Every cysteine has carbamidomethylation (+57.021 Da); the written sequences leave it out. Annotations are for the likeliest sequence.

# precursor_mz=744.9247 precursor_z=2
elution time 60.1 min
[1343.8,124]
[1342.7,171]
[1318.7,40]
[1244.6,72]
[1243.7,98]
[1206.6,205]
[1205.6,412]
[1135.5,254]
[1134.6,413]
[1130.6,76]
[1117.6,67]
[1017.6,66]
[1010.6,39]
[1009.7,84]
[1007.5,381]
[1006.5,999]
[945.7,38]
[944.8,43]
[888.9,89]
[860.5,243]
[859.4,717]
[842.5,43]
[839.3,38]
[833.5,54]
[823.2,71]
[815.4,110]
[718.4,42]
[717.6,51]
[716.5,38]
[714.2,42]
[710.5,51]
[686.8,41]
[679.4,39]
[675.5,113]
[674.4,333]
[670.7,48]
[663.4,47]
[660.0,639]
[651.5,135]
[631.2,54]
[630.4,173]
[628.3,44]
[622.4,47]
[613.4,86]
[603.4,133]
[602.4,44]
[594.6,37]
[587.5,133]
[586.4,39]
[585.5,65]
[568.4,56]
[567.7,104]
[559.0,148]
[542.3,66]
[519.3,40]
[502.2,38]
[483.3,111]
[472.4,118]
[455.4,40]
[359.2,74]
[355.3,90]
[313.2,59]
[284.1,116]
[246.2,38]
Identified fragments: 246.2 = y2; 359.2 = y3; 472.4 = y4; 587.5 = y5; 674.4 = y6; 859.4 = y8; 1006.5 = y9; 1134.6 = y10; 567.7 = y10(2+); 1205.6 = y11; 603.4 = y11(2+); 1318.7 = y12; 660.0 = y12(2+); 284.1 = b3; 355.3 = b4; 483.3 = b5; 630.4 = b6; 815.4 = b8; 1017.6 = b10; 1130.6 = b11; 1243.7 = b12; 1342.7 = b13; 842.5 = y8-NH3; 1117.6 = y10-NH3; 559.0 = y10-H2O(2+); 613.4 = b6-NH3; 602.4 = a6; 631.2 = b6 M+1; 675.5 = y6 M+1; 860.5 = y8 M+1; 1007.5 = y9 M+1; 1135.5 = y10 M+1; 1206.6 = y11 M+1; 1244.6 = b12 M+1; 1343.8 = b13 M+1
Plausible peptides: {"AVIAQFNASDLLVK": "very high, 99%"}
Chemical formula: C68H113N17O20
Monoisotopic mass: 1487.8348 Da
Precursor mass error: +0.0 ppm
Share of listed intensity explained: 82%
Bond coverage: 11 of 13
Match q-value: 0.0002
Protein's organism: Trypanosoma cruzi
Precursor neutral mass: 1487.835 Da
Order not fixed by the main ion series: A1-V2, N7-A8

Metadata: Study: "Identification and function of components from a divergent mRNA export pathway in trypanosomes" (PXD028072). The sample originates from Trypanosoma cruzi Dm28c. Recorded for this sample: strain: Dm28c; genotype: wild type. Enzymatic digestion was performed using trypsin. Instrument of acquisition: LTQ Orbitrap XL ETD. Fragments were measured at unit resolution, so match them within 0.5 m/z.